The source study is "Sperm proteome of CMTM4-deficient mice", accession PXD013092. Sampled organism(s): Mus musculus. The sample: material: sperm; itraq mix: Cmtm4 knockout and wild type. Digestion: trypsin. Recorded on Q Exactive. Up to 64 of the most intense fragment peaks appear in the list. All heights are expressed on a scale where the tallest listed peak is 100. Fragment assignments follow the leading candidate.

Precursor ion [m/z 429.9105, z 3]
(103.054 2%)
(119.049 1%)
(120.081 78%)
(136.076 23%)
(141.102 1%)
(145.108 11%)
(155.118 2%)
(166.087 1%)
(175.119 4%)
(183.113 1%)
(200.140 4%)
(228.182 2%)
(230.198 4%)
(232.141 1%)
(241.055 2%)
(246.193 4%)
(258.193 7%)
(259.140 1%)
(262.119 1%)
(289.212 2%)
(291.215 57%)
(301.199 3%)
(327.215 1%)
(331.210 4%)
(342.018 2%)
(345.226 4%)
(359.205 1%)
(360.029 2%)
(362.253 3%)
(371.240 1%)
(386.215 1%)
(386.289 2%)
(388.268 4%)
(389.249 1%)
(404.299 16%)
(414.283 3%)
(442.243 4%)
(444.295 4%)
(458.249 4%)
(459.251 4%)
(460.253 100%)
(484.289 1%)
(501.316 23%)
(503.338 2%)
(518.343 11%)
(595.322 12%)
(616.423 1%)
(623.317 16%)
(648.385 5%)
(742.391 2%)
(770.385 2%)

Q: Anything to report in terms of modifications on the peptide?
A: Reportable modification: yes; an iTRAQ 4-plex tag on the N-terminus and an iTRAQ 4-plex tag on K8.

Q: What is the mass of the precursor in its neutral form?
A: Evaluating 3 × (m/z − 1.00728) gives 1286.710 Da.

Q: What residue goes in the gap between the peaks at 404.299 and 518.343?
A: It works out to 114.044, which fits asparagine (N) (residue mass 114.043).

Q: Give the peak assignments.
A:
- 291.22: y1 +K[iTRAQ4plex]
- 404.30: y2 +I
- 518.34: y3 +N
- 258.19: b1 +[iTRAQ4plex]-L
- 345.23: b2 +S
- 460.25: b3 +D
- 623.32: b4 +Y
- 770.39: b5 +F
- 386.29: y2-H2O
- 501.32: y3-NH3
- 648.39: y4-NH3
- 327.22: b2-H2O
- 442.24: b3-H2O
- 230.20: a1
- 595.32: a4
- 742.39: a5
- 262.12: int(FN)
- 120.08: imm(F)
- 136.08: imm(Y)
- 145.11: intact tag

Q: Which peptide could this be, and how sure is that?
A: [iTRAQ4plex]-LSDYFNIK[iTRAQ4plex] (very strong)

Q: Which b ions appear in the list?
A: b1, b2, b3, b4 and b5.